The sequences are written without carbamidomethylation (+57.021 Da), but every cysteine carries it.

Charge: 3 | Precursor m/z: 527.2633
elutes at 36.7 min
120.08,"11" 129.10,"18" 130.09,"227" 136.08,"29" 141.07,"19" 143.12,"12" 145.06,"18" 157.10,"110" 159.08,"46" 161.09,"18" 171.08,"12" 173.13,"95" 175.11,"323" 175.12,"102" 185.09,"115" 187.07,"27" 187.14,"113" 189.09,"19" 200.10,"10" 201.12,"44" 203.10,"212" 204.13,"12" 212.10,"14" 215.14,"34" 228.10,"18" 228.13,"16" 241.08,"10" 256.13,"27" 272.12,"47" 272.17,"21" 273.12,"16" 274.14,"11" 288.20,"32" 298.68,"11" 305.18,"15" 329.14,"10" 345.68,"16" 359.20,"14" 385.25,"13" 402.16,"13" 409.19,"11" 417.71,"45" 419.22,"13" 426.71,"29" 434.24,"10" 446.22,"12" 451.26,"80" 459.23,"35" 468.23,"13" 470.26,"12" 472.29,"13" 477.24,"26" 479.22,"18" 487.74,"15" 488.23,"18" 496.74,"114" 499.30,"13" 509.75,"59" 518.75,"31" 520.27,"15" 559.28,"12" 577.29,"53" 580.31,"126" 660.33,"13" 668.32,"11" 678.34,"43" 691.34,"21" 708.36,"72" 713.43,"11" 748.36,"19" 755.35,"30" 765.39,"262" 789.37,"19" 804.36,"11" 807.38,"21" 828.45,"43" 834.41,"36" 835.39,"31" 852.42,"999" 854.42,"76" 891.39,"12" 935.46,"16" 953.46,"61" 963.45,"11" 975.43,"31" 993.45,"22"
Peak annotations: y1-18 129.10, y1-17 130.09, a2 187.14, y2 204.13, b2 215.14, y3 305.18, y4 419.22, b5-18 470.26, y5 520.27, y6-18 559.28, y6 577.29, y7-18 660.33, y7 678.34, y8-18 789.37, y8 807.38, y10-18 975.43, y10 993.45
Candidate peptides:
1) TLTTAVGEETGTNTGK | 90%
Elemental formula: C64H110N18O28
Calculated monoisotopic mass: 1578.7737 Da
Mass error: -3.6 ppm
Explained intensity: 15%
Backbone bonds with an ion: 9 of 15
From protein: Uncharacterized protein (NVIE_016740, A0A060HS03)
Location: 886-901
Neutral mass: 1578.768 Da
Termini: one end was not made by the enzyme

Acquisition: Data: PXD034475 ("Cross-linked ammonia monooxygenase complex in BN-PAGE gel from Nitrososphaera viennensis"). The sample was obtained from Nitrososphaera viennensis EN76. Experimental condition: strain: EN76; material: membrane protein complex (ammonia monooxygenase band); treatment: DSSO cross-linking; medium: freshwater medium with ammonium chloride and pyruvate, continuous culture; extract: DDM membrane extract, BN-PAGE band 7. Digestion: trypsin. Fragmentation by HCD; spectra measured on Q Exactive HF.